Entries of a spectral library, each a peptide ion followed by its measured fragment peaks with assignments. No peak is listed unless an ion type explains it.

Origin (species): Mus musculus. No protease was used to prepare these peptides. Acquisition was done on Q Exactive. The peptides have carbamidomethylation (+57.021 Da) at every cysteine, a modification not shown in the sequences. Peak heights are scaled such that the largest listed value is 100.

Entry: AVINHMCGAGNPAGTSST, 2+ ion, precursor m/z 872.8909
mz 1125.490 abund 100 b11
mz 620.286 abund 48 y7
mz 1222.544 abund 21 b12
mz 954.422 abund 19 b9
mz 1293.563 abund 17 b13
mz 535.296 abund 16 b5
mz 666.338 abund 16 b6
mz 226.117 abund 15 int. PAG
mz 110.072 abund 14 immonium H
mz 1011.437 abund 13 b10
mz 207.098 abund 11 y2
mz 826.361 abund 11 b7
mz 563.250 abund 10 b11^2
mz 602.270 abund 10 y7-H2O
mz 434.186 abund 10 y5-H2O
mz 327.166 abund 10 int. PAGT
mz 1108.448 abund 9 b11-NH3
mz 189.087 abund 9 y2-H2O
mz 638.778 abund 8 b13-NH3^2
mz 1350.584 abund 7 b14
mz 276.119 abund 7 y3-H2O
mz 171.112 abund 6 b2
mz 102.055 abund 6 y1-H2O
mz 1097.494 abund 6 a11
mz 667.301 abund 5 b14-NH3^2
ID confidence: confident

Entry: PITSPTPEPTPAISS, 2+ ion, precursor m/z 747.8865
mz 282.180 abund 100 int. PAI
mz 1189.606 abund 94 b12
mz 823.414 abund 84 b8
mz 193.081 abund 81 y2
mz 1003.506 abund 81 b10-H2O
mz 1021.519 abund 80 b10
mz 1171.596 abund 65 b12-H2O
mz 474.255 abund 62 y5
mz 183.149 abund 50 a2
mz 175.071 abund 47 y2-H2O
mz 102.055 abund 43 immonium E
mz 597.325 abund 43 b6
mz 425.203 abund 39 int. PTPE
mz 211.143 abund 35 b2
mz 367.197 abund 30 int. PTPA
mz 399.222 abund 29 b4
mz 579.308 abund 29 b6-H2O
mz 1100.560 abund 26 b11-H2O
mz 312.192 abund 26 b3
mz 1118.565 abund 25 b11
ID confidence: confident

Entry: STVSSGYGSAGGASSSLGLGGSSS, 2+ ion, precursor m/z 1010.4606
mz 564.261 abund 100 y7
mz 394.156 abund 70 y5
mz 270.144 abund 66 b3-H2O
mz 376.144 abund 62 y5-H2O
mz 175.071 abund 53 y2-H2O
mz 193.082 abund 49 y2
mz 507.239 abund 38 y6
mz 136.075 abund 36 immonium Y
mz 289.114 abund 33 int. GGSS
mz 677.345 abund 32 y8
mz 1064.462 abund 25 b13-H2O
mz 664.294 abund 21 b7-H2O
mz 546.250 abund 21 y7-H2O
mz 764.375 abund 20 y9
mz 879.383 abund 20 b10-H2O
mz 202.081 abund 20 int. GGS
mz 189.086 abund 18 b2
mz 357.176 abund 18 b4-H2O
mz 938.431 abund 18 y11
mz 171.076 abund 18 b2-H2O
mz 739.328 abund 18 b8
mz 319.124 abund 17 y4-H2O
mz 1123.516 abund 17 y14
mz 280.113 abund 16 y3
mz 519.238 abund 16 b6
mz 721.308 abund 16 b8-H2O
mz 501.232 abund 15 b6-H2O
mz 375.186 abund 15 b4
mz 288.155 abund 15 b3
mz 682.299 abund 15 b7
mz 1151.482 abund 14 b14-H2O
mz 187.107 abund 14 int. VS
mz 851.408 abund 14 y10
ID confidence: confident

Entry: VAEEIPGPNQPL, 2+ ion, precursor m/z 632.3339
mz 722.380 abund 100 y7
mz 229.154 abund 68 y2
mz 494.234 abund 53 int. PGPNQ
mz 429.197 abund 32 b4
mz 330.129 abund 26 int. AEE
mz 171.112 abund 22 b2
mz 300.155 abund 15 b3
mz 366.176 abund 14 int. PGPN
mz 443.211 abund 13 int. AEEI
mz 340.158 abund 13 int. PNQ
mz 705.354 abund 13 y7-NH3
mz 143.117 abund 12 a2
mz 514.286 abund 12 a5
mz 102.055 abund 10 immonium E
mz 372.176 abund 9 int. EEI
mz 272.158 abund 9 a3
mz 101.071 abund 8 immonium Q
mz 397.180 abund 8 int. GPNQ
mz 542.282 abund 7 b5
mz 568.308 abund 7 y5
mz 401.203 abund 6 a4
mz 132.102 abund 6 y1
mz 269.124 abund 6 int. GPN
mz 1035.514 abund 5 b10
mz 339.202 abund 5 y3-H2O
mz 354.166 abund 4 int. EEI-H2O
ID confidence: confident